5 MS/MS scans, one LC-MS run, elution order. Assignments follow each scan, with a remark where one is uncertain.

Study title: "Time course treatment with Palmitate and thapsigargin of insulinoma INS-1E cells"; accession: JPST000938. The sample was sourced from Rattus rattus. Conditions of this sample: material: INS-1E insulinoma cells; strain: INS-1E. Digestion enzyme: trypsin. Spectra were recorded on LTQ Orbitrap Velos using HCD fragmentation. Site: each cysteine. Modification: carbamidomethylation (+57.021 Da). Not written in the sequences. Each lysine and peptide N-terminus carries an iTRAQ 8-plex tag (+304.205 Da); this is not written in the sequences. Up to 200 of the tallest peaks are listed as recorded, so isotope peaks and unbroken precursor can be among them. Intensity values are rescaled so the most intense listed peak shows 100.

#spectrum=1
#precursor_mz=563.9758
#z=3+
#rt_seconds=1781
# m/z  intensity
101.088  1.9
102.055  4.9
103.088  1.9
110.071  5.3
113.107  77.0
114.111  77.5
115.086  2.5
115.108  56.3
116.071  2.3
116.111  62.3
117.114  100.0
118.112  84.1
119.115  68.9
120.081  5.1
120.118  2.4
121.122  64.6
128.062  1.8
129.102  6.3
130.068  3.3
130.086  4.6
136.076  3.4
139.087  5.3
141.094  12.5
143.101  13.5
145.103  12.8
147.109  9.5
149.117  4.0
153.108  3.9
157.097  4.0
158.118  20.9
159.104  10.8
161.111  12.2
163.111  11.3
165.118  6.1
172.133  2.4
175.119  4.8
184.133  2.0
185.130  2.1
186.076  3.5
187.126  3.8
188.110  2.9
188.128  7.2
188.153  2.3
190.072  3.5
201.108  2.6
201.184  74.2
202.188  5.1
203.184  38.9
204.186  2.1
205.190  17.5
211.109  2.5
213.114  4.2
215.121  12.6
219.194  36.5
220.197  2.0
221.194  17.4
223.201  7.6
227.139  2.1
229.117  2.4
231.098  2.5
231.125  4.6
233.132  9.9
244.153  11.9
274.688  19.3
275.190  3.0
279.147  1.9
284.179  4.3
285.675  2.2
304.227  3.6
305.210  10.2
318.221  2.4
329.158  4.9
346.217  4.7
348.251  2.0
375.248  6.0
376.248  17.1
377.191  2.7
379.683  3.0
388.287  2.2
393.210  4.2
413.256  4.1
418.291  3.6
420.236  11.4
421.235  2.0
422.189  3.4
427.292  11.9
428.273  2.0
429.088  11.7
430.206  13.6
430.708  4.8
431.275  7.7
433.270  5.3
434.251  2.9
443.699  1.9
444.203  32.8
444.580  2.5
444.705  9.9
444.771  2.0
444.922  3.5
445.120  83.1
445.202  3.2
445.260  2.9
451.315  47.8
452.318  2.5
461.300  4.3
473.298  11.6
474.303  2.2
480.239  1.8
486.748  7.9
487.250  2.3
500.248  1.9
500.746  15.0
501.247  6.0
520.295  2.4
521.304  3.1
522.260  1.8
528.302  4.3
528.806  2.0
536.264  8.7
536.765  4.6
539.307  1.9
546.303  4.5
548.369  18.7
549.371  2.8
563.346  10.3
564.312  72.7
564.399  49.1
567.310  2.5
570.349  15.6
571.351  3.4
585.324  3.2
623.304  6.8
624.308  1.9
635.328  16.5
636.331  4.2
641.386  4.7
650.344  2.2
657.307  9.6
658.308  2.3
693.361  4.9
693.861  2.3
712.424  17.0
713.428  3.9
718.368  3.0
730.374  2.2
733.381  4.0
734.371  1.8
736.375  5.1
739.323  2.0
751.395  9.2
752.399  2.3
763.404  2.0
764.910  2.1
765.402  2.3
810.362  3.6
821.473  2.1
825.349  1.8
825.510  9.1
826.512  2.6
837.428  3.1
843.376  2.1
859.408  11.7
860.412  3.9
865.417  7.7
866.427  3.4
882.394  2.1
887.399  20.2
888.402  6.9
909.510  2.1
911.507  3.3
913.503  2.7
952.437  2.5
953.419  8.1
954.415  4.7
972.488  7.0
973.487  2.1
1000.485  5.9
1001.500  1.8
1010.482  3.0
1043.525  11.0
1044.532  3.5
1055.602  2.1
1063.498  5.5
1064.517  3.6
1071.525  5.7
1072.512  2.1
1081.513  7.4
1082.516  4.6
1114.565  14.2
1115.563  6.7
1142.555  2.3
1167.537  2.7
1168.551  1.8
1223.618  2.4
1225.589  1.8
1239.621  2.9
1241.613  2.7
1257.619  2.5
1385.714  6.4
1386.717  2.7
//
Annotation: no assignments
Proposed sequence: no peptide assigned

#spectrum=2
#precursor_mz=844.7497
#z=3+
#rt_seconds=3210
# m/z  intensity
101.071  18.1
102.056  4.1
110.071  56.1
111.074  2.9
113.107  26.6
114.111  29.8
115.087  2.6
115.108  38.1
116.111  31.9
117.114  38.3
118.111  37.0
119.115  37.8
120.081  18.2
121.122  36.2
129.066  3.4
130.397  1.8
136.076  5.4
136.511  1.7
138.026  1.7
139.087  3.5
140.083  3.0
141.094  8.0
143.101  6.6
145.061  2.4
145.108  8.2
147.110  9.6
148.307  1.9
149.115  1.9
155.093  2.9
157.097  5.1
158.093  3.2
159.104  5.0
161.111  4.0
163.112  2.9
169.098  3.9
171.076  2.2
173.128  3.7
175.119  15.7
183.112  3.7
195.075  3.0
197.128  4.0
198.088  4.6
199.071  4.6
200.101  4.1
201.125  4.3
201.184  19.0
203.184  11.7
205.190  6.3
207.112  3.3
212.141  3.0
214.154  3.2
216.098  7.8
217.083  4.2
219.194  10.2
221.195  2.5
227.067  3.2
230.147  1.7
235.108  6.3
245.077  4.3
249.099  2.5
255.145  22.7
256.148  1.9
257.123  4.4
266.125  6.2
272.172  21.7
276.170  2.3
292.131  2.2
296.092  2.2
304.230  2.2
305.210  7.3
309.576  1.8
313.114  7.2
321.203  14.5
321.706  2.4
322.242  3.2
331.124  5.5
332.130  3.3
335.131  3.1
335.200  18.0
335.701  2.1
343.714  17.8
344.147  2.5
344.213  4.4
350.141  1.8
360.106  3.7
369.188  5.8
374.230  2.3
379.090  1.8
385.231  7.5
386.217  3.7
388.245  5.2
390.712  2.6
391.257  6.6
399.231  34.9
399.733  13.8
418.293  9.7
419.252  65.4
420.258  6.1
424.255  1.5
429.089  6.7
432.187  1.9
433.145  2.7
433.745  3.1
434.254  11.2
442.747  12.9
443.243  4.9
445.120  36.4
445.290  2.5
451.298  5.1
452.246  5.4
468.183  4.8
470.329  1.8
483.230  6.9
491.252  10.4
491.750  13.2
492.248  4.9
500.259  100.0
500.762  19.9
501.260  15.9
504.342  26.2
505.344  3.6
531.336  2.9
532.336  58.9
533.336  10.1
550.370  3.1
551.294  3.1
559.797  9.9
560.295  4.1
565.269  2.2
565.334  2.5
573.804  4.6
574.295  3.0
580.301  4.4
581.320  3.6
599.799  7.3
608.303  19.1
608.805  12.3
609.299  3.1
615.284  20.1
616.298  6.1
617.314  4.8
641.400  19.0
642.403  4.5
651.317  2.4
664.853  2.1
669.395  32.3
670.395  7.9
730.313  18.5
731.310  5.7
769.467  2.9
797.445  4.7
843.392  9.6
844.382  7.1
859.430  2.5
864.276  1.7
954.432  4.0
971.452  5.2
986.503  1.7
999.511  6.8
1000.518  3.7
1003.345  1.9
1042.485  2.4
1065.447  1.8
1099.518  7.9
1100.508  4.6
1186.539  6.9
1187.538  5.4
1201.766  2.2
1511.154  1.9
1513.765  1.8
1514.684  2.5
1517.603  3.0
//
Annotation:
- y1 +R, 175.12
- y2 +P, 272.17
- y3 +N, 386.22
- y4 +N, 500.26
- y5 +D, 615.28
- y6 +D, 730.31
- y8 +QI, 971.45
- y9 +A, 1042.49
- y10 +G, 1099.52
- y11 +S, 1186.54
- b1 +N, 419.25
- b2 +L, 532.34
- b3 +H, 669.40
- b3 2+, 335.20
- b4 +Q, 797.45
- b4 2+, 399.23
- b5 2+ +S, 442.75
- b6 +N(deam), 999.51
- b7 2+ +F, 573.80
- b8 2+ +S, 617.31
- y1-NH3, 158.09
- y2-NH3, 255.15
- y3-NH3, 369.19
- y4-NH3, 483.23
- y8-NH3, 954.43
- b4-NH3 2+, 390.71
- b5-H2O 2+, 433.75
- b6-H2O 2+, 491.25
- b6-NH3 2+, 491.75
- b7-NH3 2+, 565.27
- b8-H2O 2+, 608.30
- b9-H2O 2+, 664.85
- a1, 391.26
- a2, 504.34
- a3, 641.40
- a4, 769.47
- GA internal, 129.07
- SG internal, 145.06
- SL-CO internal, 173.13
- SL-H2O internal, 183.11
- QS-H2O internal, 198.09
- AQ internal, 200.10
- SL internal, 201.13
- FS-CO internal, 207.11
- QS internal, 216.10
- FS internal, 235.11
- GAQ internal, 257.12
- HQ internal, 266.13
- QSN(deam)-H2O internal, 313.11
- QSN(deam) internal, 331.12
- IDD internal, 344.15
- HQSN(deam) internal, 468.18
- Q immonium, 101.07
- H immonium, 110.07
- tag ion, 305.21
- tag reporter, 113.11
- tag reporter, 114.11
- tag reporter, 115.11
- tag reporter, 116.11
- tag reporter, 117.11
- tag reporter, 118.11
- tag reporter, 119.12
- tag reporter, 121.12
- H immonium isotope, 111.07
- y2-NH3 isotope, 256.15
- b3 2+ isotope, 335.70
- b4 2+ isotope, 399.73
- b1 isotope, 420.26
- b5 2+ isotope, 443.24
- b6-NH3 2+ isotope, 492.25
- y4 isotope, 501.26
- a2 isotope, 505.34
- b2 isotope, 533.34
- b7 2+ isotope, 574.30
- b8-H2O 2+ isotope, 608.81
- b8-H2O 2+ 2nd isotope, 609.30
- y5 isotope, 616.30
- a3 isotope, 642.40
- b3 isotope, 670.40
- y6 isotope, 731.31
- b6 isotope, 1000.52
- y10 isotope, 1100.51
- y11 isotope, 1187.54
Proposed sequence: NLHQSN(deam)FSLSGAQIDDNNPR
Assignment confidence: probable
Mods: deamidation on N6; Chemical formula: C99[13C]7H166N33[15N]O38; Residues whose order the peaks leave open: Q13-I14

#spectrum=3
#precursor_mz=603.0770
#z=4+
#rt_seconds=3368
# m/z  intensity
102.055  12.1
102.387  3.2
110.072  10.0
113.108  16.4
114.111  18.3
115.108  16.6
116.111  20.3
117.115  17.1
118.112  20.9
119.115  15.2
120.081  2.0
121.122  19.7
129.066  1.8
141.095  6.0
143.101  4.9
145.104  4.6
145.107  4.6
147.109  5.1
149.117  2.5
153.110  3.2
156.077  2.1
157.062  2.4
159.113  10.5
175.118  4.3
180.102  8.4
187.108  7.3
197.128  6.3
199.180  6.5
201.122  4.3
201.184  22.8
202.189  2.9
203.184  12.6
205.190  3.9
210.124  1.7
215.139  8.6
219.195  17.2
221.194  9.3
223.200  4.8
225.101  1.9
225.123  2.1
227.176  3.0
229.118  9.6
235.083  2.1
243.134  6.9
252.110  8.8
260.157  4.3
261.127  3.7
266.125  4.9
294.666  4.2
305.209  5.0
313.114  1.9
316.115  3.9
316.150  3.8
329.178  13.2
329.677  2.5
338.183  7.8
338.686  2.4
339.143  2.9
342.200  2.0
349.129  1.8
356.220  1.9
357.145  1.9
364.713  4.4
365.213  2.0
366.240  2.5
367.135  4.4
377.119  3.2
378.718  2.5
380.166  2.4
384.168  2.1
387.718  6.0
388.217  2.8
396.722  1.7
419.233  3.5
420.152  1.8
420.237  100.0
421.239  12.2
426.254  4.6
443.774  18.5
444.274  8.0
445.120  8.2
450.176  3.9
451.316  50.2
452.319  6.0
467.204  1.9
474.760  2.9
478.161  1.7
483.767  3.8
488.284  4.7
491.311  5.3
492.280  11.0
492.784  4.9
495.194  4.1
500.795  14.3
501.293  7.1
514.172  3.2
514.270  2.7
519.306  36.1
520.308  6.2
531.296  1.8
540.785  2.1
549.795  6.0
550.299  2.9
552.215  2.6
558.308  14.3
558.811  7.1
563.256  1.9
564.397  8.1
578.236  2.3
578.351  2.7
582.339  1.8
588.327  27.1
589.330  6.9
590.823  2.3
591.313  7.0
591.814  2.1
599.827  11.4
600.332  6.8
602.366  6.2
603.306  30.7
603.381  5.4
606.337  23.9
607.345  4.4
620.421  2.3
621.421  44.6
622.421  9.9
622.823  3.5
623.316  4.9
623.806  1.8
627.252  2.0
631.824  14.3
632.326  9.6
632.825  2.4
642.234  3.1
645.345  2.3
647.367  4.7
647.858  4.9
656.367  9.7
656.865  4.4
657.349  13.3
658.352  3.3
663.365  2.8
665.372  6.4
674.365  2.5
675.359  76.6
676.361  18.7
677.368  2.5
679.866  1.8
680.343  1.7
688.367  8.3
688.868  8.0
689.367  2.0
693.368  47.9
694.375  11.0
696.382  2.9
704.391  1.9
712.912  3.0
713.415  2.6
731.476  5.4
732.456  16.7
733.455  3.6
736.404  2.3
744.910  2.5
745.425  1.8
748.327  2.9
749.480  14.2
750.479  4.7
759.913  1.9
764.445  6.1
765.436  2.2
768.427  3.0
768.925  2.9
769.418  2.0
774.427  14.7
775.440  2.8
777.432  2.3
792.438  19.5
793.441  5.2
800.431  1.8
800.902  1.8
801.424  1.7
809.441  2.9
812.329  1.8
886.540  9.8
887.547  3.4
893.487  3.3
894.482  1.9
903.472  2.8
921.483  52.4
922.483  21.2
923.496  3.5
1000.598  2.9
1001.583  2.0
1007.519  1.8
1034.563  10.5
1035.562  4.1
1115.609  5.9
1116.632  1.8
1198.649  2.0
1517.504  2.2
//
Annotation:
- y1 +K, 451.32
- y2 +I, 564.40
- y3 +G, 621.42
- y4 +Q, 749.48
- y5 +H, 886.54
- y5 2+, 443.77
- y6 2+ +N, 500.80
- y7 +N(deam), 1115.61
- y7 2+, 558.31
- y8 2+ +M(ox), 631.82
- y9 2+ +L, 688.37
- y10 2+ +L, 744.91
- b1 +D, 420.24
- b2 +V, 519.31
- b3 +S, 606.34
- b4 +S, 693.37
- b5 +V, 792.44
- b6 +E, 921.48
- b7 +L, 1034.56
- y4-H2O, 731.48
- y4-NH3, 732.46
- y6-NH3 2+, 492.28
- y7-NH3 2+, 549.80
- y8-CH4SO, 1198.65
- y8-CH4SO 2+, 599.83
- y8-NH3 2+, 623.32
- y9-CH4SO 2+, 656.37
- y10-CH4SO 2+, 712.91
- y10-NH3 2+, 736.40
- y11-H2O 2+, 800.43
- b3-H2O, 588.33
- b4-H2O, 675.36
- b5-H2O, 774.43
- b6-H2O, 903.47
- a2, 491.31
- a4, 665.37
- a5, 764.45
- a6, 893.49
- VS-CO internal, 159.11
- VS internal, 187.11
- LL-CO internal, 199.18
- VE-CO internal, 201.12
- EL-CO internal, 215.14
- EL-H2O internal, 225.12
- LL internal, 227.18
- VE internal, 229.12
- EL internal, 243.13
- NH internal, 252.11
- LM(ox) internal, 261.13
- HQ internal, 266.13
- SVE internal, 316.15
- VEL internal, 342.20
- ELL internal, 356.22
- N(deam)NH internal, 367.14
- NHQ internal, 380.17
- N(deam)NHQ internal, 495.19
- M(ox)N(deam)NH internal, 514.17
- E immonium, 102.06
- H immonium, 110.07
- tag ion, 305.21
- tag reporter, 113.11
- tag reporter, 114.11
- tag reporter, 115.11
- tag reporter, 116.11
- tag reporter, 117.12
- tag reporter, 118.11
- tag reporter, 119.12
- tag reporter, 121.12
- b1 isotope, 421.24
- y5 2+ isotope, 444.27
- y1 isotope, 452.32
- y6-NH3 2+ isotope, 492.78
- y6 2+ isotope, 501.29
- b2 isotope, 520.31
- y7-NH3 2+ isotope, 550.30
- y7 2+ isotope, 558.81
- b3-H2O isotope, 589.33
- y8-CH4SO 2+ isotope, 600.33
- b3 isotope, 607.35
- y3 isotope, 622.42
- y8 2+ isotope, 632.33
- y8 2+ 2nd isotope, 632.83
- y9-CH4SO 2+ isotope, 656.87
- b4-H2O isotope, 676.36
- b4-H2O 2nd isotope, 677.37
- y9 2+ isotope, 688.87
- y9 2+ 2nd isotope, 689.37
- b4 isotope, 694.38
- y10-CH4SO 2+ isotope, 713.42
- y4-NH3 isotope, 733.46
- y10 2+ isotope, 745.43
- y4 isotope, 750.48
- a5 isotope, 765.44
- b5-H2O isotope, 775.44
- b5 isotope, 793.44
- y5 isotope, 887.55
- a6 isotope, 894.48
- b6 isotope, 922.48
- b6 2nd isotope, 923.50
- b7 isotope, 1035.56
Proposed sequence: DVSSVELLM(ox)N(deam)NHQGIK
Assignment confidence: probable
Also possible: DVSSVELLM(ox)NN(deam)HQGIK - unlikely
Localization is not certain.
Mods: oxidation on M9 and deamidation on N10; Chemical formula: C89[13C]14H173N27[15N]2O34S; Residues whose order the peaks leave open: none

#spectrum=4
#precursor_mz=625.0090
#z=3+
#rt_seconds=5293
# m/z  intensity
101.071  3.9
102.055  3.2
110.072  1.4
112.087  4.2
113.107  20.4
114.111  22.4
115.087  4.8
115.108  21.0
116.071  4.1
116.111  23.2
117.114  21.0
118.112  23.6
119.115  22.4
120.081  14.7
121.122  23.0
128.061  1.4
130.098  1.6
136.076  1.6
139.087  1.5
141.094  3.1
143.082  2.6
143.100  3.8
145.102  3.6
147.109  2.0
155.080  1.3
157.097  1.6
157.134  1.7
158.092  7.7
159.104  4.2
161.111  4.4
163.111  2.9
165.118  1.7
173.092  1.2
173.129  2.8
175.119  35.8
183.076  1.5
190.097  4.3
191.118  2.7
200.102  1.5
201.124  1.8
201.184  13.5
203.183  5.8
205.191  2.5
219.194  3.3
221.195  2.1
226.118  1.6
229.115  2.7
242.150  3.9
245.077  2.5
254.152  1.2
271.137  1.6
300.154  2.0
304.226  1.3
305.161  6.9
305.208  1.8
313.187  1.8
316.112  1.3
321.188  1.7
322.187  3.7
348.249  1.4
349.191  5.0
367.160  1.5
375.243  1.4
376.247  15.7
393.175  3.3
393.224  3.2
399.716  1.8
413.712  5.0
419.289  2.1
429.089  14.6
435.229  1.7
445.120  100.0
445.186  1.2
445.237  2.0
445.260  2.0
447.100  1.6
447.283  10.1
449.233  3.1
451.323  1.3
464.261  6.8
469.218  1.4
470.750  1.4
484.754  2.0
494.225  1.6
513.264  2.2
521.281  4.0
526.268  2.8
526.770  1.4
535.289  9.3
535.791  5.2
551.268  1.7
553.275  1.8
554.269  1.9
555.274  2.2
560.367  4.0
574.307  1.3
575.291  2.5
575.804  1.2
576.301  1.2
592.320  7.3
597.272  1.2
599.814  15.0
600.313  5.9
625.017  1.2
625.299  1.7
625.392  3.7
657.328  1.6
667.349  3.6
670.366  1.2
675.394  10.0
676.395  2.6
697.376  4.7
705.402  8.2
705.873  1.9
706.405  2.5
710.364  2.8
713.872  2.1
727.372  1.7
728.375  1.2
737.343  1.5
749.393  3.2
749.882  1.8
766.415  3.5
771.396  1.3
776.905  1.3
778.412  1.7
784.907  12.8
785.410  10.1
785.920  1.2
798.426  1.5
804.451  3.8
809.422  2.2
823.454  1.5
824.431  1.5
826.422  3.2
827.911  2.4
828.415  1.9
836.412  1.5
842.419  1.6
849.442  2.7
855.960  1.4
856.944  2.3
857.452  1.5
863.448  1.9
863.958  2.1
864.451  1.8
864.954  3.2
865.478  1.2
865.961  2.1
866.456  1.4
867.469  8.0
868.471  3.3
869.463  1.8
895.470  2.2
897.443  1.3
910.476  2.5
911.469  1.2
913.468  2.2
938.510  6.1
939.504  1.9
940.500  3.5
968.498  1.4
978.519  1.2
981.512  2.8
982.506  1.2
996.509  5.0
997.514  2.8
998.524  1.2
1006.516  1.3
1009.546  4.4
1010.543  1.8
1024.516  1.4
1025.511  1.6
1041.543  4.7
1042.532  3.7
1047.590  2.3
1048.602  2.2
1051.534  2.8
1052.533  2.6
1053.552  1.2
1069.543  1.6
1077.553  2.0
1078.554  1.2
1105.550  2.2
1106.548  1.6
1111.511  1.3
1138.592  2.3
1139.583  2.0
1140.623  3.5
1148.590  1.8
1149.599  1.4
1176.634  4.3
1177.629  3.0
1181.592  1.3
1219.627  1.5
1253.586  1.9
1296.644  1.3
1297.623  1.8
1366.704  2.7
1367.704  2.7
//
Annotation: no assignments
Proposed sequence: unknown

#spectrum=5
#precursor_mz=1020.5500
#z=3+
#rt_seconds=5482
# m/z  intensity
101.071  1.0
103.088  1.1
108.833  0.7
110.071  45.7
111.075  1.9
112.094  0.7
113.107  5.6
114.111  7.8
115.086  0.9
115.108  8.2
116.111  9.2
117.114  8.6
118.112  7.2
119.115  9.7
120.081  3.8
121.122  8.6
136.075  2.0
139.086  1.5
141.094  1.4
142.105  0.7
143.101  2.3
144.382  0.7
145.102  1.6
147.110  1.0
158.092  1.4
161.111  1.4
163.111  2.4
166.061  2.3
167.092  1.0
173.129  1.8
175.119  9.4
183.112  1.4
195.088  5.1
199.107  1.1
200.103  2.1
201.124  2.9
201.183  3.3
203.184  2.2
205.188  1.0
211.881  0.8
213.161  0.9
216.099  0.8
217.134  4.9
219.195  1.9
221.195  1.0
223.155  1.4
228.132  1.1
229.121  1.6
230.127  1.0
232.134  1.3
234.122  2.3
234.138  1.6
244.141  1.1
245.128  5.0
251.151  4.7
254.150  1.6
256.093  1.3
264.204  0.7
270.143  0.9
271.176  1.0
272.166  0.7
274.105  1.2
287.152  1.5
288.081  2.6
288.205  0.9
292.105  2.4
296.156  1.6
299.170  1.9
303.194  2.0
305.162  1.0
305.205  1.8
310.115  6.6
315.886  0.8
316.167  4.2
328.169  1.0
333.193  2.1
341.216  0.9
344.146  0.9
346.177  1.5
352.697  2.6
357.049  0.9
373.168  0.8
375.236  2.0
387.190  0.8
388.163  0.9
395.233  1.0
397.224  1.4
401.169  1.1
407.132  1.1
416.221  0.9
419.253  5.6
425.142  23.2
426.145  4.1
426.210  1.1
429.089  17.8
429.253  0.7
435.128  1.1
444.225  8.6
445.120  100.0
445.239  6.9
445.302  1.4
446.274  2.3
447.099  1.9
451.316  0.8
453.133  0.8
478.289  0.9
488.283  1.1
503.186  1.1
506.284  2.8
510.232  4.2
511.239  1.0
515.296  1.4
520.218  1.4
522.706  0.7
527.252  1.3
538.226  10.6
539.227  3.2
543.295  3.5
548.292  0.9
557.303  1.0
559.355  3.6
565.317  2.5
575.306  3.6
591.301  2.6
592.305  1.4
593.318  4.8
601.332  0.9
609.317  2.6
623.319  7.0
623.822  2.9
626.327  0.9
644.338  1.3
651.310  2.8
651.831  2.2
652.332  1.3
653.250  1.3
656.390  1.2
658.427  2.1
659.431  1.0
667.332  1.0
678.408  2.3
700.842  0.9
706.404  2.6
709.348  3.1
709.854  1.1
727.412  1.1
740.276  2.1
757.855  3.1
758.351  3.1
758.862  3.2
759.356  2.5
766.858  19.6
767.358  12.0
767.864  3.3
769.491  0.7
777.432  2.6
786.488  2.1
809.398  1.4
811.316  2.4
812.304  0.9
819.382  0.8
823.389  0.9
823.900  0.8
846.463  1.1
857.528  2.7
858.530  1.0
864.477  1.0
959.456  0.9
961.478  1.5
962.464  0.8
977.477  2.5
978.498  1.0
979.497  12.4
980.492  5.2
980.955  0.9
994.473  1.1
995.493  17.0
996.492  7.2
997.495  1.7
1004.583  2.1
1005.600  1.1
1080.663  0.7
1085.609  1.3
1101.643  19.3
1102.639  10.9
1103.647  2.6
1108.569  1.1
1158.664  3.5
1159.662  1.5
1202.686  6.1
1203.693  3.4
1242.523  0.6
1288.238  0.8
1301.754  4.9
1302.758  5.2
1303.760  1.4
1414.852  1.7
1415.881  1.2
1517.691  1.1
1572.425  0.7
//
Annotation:
- y1 +R, 175.12
- y2 +L, 288.21
- y3 +S, 375.24
- y4 +A, 446.27
- y5 +L, 559.36
- y6 +V, 658.43
- y7 +Q, 786.49
- y8 +A, 857.53
- y8 2+, 429.25
- y9 +F, 1004.58
- y10 +P, 1101.64
- y11 +T, 1202.69
- y12 +V, 1301.75
- y13 +I, 1414.85
- b1 +N, 419.25
- b2 +S, 506.28
- b3 +S, 593.32
- b4 +I, 706.40
- b5 +A, 777.43
- b6 +S, 864.48
- b7 +D, 979.50
- b9 2+ +IH(ox), 623.32
- b10 2+ +G, 651.83
- b11 2+ +D, 709.35
- b12 2+ +D, 766.86
- b13 2+ +L, 823.39
- y1-NH3, 158.09
- y2-NH3, 271.18
- b2-H2O, 488.28
- b3-H2O, 575.31
- b6-H2O, 846.46
- b7-H2O, 961.48
- b7-NH3, 962.46
- b11-NH3 2+, 700.84
- b12-H2O 2+, 757.86
- a2, 478.29
- a3, 565.32
- a4, 678.41
- ASD-H2O internal, 256.09
- ASD internal, 274.11
- GDD internal, 288.08
- AQV internal, 299.17
- PFA internal, 316.17
- TPF-H2O internal, 328.17
- QVL internal, 341.22
- DDL internal, 344.15
- TPF internal, 346.18
- IASD internal, 387.19
- GDDL internal, 401.17
- PFAQ internal, 444.23
- VTPF internal, 445.24
- PFAQV internal, 543.30
- Q immonium, 101.07
- H immonium, 110.07
- tag reporter, 113.11
- tag reporter, 114.11
- tag reporter, 115.11
- tag reporter, 116.11
- tag reporter, 117.11
- tag reporter, 118.11
- tag reporter, 119.12
- tag reporter, 121.12
- H immonium isotope, 111.08
- b9 2+ isotope, 623.82
- b10 2+ isotope, 652.33
- y6 isotope, 659.43
- b11 2+ isotope, 709.85
- b12-H2O 2+ isotope, 758.35
- b12-H2O 2+ 2nd isotope, 758.86
- b12-H2O 2+ 3rd isotope, 759.36
- b12 2+ isotope, 767.36
- b12 2+ 2nd isotope, 767.86
- b13 2+ isotope, 823.90
- y8 isotope, 858.53
- b7 isotope, 980.49
- y9 isotope, 1005.60
- y10 isotope, 1102.64
- y10 2nd isotope, 1103.65
- y11 isotope, 1203.69
- y12 isotope, 1302.76
- y12 2nd isotope, 1303.76
Proposed sequence: NSSIASDIH(ox)GDDLIVTPFAQVLASLR
Assignment confidence: likely